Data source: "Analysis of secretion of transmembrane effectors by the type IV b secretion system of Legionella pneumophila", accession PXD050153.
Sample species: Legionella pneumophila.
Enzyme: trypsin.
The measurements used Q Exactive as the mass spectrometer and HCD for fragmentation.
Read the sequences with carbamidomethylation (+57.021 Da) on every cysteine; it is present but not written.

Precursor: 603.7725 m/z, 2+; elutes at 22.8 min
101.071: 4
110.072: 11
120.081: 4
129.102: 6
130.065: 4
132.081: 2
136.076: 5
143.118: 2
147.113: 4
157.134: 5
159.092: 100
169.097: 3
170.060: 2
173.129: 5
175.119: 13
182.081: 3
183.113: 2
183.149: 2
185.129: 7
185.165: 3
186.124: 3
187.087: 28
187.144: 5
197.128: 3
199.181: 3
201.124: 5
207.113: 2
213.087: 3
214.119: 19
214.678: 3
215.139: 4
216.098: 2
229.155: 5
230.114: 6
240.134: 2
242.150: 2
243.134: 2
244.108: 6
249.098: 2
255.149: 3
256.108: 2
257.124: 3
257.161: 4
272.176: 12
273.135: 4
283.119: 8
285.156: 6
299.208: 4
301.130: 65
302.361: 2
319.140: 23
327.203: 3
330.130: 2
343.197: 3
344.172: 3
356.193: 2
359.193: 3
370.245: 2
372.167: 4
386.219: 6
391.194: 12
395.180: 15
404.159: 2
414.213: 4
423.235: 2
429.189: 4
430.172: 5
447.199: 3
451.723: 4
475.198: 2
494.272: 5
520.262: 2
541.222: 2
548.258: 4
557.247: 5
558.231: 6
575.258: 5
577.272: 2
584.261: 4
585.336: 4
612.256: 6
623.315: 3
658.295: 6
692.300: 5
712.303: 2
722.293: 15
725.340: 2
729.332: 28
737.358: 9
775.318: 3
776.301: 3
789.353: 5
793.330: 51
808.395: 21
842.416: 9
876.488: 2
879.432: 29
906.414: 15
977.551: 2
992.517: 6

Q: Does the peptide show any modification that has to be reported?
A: Yes, it is modified: oxidation on M6.

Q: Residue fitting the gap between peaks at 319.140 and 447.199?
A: A residue mass of 128.059, that of glutamine (Q), matches the observed gap of 128.059.

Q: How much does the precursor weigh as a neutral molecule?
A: From (m/z − 1.00728) × 2 we get 1205.530 Da.

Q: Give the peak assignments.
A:
m/z 182.081: y1
m/z 319.140: y2
m/z 447.199: y3
m/z 575.258: y4
m/z 722.293: y5
m/z 793.330: y6
m/z 906.414: y7
m/z 301.130: b3
m/z 414.213: b4
m/z 429.189: y3-18
m/z 430.172: y3-17
m/z 557.247: y4-18
m/z 558.231: y4-17
m/z 658.295: y5-64
m/z 729.332: y6-64
m/z 776.301: y6-17
m/z 842.416: y7-64
m/z 283.119: b3-18
m/z 273.135: a3
m/z 386.219: a4
m/z 157.134: IA-28 internal
m/z 185.129: IA internal
m/z 244.108: GW internal
m/z 257.124: QQ internal
m/z 404.159: M(ox)QQ internal
m/z 475.198: AM(ox)QQ internal
m/z 541.222: M(ox)QQH internal
m/z 101.071: immonium Q
m/z 110.072: immonium H
m/z 136.076: immonium Y
m/z 159.092: immonium W

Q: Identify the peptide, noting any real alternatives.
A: {"GGWIAM(ox)QQHY": "secure"}

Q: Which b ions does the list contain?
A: b3 and b4.

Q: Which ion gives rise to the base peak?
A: It is immonium W at m/z 159.092: the immonium ion of tryptophan.

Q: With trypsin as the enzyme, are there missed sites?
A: No missed cleavages.